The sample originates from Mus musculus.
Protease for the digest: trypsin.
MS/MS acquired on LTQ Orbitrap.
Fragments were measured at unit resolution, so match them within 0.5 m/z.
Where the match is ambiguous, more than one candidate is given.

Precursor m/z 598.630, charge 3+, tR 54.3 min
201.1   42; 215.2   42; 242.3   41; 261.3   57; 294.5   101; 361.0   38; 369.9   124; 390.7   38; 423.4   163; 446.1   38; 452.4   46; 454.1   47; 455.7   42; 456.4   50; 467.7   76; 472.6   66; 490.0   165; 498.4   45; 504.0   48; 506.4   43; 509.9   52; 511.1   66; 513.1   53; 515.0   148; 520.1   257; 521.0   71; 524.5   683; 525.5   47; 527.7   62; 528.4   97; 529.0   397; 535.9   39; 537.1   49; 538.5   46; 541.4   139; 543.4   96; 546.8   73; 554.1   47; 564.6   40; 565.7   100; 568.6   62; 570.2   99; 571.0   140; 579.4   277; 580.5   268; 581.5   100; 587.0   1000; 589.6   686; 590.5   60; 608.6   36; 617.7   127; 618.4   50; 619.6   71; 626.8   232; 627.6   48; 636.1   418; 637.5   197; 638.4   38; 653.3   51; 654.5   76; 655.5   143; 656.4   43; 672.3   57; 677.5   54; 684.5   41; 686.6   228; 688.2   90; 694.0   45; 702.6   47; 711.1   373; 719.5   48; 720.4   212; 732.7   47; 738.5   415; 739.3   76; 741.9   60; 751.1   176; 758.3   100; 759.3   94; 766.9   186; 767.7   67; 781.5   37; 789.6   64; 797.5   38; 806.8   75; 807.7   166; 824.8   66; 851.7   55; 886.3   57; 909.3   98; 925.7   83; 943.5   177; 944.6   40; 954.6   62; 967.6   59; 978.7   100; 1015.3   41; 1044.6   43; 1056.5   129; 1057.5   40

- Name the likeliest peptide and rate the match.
  EANHDGDFGITLTELR(+6.02)
Estimated confidence: 99%
Other possibilities: n/a

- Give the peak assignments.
  294.5 = y2 | 423.4 = y3 | 524.5 = y4 | 637.5 = y5 | 738.5 = y6 | 369.9 = y6(2+) | 851.7 = y7 | 528.4 = y9(2+) | 797.5 = y14(2+) | 201.1 = b2 | 943.5 = b9 | 1056.5 = b10 | 529.0 = b10(2+) | 579.4 = b11(2+) | 636.1 = b12(2+) | 686.6 = b13(2+) | 751.1 = b14(2+) | 807.7 = b15(2+) | 525.5 = y4 isotope | 638.4 = y5 isotope | 944.6 = b9 isotope | 1057.5 = b10 isotope

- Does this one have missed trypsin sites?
  Missed sites: 0.